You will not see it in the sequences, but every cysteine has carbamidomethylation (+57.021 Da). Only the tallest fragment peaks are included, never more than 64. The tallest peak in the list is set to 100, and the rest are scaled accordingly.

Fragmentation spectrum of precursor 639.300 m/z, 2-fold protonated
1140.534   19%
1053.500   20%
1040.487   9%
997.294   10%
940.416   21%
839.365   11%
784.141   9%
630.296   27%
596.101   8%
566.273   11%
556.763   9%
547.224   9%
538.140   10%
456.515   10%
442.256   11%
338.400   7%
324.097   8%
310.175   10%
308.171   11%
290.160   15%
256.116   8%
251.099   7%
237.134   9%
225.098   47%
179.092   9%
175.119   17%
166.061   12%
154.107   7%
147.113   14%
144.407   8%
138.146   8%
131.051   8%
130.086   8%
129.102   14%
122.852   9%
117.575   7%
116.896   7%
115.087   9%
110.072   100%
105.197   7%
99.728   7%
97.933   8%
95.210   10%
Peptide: HSLTGSEYPMR, 0.99
Modified residues: none; Chemical formula: C54H84N16O18S; Calculated monoisotopic mass: 1276.5870 Da; Explained intensity: 47%; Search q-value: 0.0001; Protein's organism: Sparus aurata; Precursor neutral mass: 1276.585 Da
Assigned peaks:
immonium H	110.072
y_1	175.119
b_2	225.098
y_4	566.273
precursor-H2O++	630.296
y_7	839.365
y_8	940.416
y_9	1053.500
y_10	1140.534

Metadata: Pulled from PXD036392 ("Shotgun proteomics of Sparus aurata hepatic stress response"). The sample originates from Sparus aurata. Sample conditions: material: liver; trial: overcrowding; time: 54 days. Enzyme: trypsin. MS/MS acquired on Q Exactive.